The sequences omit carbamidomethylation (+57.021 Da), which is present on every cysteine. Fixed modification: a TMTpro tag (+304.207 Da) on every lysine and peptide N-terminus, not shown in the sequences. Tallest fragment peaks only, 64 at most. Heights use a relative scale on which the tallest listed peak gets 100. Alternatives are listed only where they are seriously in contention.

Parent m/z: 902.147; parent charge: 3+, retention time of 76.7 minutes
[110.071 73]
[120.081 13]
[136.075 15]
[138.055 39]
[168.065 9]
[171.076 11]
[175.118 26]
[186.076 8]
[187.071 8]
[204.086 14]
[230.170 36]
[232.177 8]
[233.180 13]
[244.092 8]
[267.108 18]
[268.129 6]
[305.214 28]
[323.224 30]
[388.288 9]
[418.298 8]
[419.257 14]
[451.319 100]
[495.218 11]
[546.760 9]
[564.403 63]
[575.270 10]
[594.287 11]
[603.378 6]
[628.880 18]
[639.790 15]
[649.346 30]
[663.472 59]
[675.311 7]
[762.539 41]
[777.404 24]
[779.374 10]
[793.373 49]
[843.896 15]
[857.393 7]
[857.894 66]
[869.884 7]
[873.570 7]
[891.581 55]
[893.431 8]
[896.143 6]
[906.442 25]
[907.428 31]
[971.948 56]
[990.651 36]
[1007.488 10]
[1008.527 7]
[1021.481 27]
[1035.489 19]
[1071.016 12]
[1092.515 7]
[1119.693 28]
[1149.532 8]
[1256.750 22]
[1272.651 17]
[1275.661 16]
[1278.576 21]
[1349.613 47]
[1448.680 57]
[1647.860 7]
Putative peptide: NTEQEEGGEAVHEVEVVIK
Assignment confidence: 99%
Modified residues: only the fixed ones
Molecular formula: C104[13C]14H192N26[15N]4O41
Share of listed intensity explained: 73%
Backbone bonds with an ion: 17 of 18
Order not shown by the fragments: T2-E3
Annotation:
[110.071 73] immonium H
[120.081 13] ?
[136.075 15] ?
[138.055 39] ?
[168.065 9] ?
[171.076 11] ?
[175.118 26] ?
[186.076 8] ?
[187.071 8] int(EG)
[204.086 14] ?
[230.170 36] ?
[232.177 8] ?
[233.180 13] ?
[244.092 8] int(EGG)
[267.108 18] int(HE)
[268.129 6] ?
[305.214 28] tag ion
[323.224 30] ?
[388.288 9] ?
[418.298 8] ?
[419.257 14] b1
[451.319 100] y1
[495.218 11] int(HEVE)
[546.760 9] ?
[564.403 63] y2
[575.270 10] ?
[594.287 11] ?
[603.378 6] ?
[628.880 18] y8++
[639.790 15] ?
[649.346 30] b3
[663.472 59] y3
[675.311 7] ?
[762.539 41] y4
[777.404 24] b4
[779.374 10] ?
[793.373 49] b12++
[843.896 15] ?
[857.393 7] ?
[857.894 66] b13++
[869.884 7] ?
[873.570 7] y5-H2O
[891.581 55] y5
[893.431 8] ?
[896.143 6] prec-H2O+++
[906.442 25] b5
[907.428 31] b14++
[971.948 56] b15++
[990.651 36] y6
[1007.488 10] a6
[1008.527 7] ?
[1021.481 27] b16++
[1035.489 19] b6
[1071.016 12] b17++
[1092.515 7] b7
[1119.693 28] y7
[1149.532 8] b8
[1256.750 22] y8
[1272.651 17] ?
[1275.661 16] ?
[1278.576 21] b9
[1349.613 47] b10
[1448.680 57] b11
[1647.860 7] ?

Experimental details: organism=Homo sapiens. Digested with trypsin. MS2 spectra: HCD, acquired on Orbitrap Exploris 480.